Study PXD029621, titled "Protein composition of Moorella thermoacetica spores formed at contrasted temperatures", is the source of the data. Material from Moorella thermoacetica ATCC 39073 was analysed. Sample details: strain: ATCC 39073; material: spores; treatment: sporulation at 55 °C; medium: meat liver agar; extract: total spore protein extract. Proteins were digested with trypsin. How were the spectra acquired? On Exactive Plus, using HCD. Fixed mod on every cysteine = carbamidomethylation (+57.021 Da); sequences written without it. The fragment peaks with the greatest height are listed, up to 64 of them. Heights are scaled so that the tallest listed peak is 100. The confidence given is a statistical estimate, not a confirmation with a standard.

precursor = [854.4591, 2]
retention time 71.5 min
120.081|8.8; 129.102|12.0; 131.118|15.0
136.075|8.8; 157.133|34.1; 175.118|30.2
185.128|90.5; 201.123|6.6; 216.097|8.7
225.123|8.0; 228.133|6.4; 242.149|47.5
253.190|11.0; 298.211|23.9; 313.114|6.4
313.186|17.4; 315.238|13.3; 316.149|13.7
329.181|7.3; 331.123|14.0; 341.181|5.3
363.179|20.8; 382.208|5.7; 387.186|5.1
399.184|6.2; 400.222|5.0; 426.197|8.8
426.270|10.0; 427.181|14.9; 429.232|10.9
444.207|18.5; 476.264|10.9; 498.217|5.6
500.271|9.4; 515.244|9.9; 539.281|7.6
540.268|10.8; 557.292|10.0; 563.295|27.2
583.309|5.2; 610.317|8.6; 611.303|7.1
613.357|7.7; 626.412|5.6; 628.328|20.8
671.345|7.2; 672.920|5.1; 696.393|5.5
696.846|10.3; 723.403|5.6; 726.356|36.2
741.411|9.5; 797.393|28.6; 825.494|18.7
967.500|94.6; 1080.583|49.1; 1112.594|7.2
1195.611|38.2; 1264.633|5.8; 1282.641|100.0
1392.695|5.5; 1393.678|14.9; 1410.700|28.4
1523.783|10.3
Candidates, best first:
#1 IALQSDLLGAYSLGMR 0.50
#2 IAIQSDLLGAYSLGMR 0.50
The sequence fits with Ile and with Leu.
Neutral mass: 1706.904 Da
Marked peaks (best match): 1282.64 [y12] | 967.50 [y9] | 185.13 [b2] | 1080.58 [y10] | 242.15 [int(LQ)] | 1195.61 [y11] | 726.36 [y6] | 157.13 [a2] | 175.12 [y1] | 797.39 [y7] | 1410.70 [y13] | 563.30 [y5] | 298.21 [b3] | 363.18 [y3] | 628.33 [b6] | 444.21 [int(LQSD)] | 313.19 [int(ALQ)] | 1393.68 [y13-NH3] | 331.12 [int(QSD)] | 316.15 [int(SDL)] | 429.23 [int(SDLL)] | 476.26 [y4] | 696.85 [y13-H2O^2+] | 1523.78 [y14] | 426.27 [b4] | 741.41 [b7] | 136.08 [imm(Y)] | 216.10 [int(QS)] | 610.32 [b6-H2O] | 329.18 [int(LQS)] | 611.30 [b6-NH3] | 201.12 [int(SL)] | 313.11 [int(QSD-H2O)] | 1264.63 [y12-H2O] | 723.40 [b7-H2O] | 1392.70 [y13-H2O]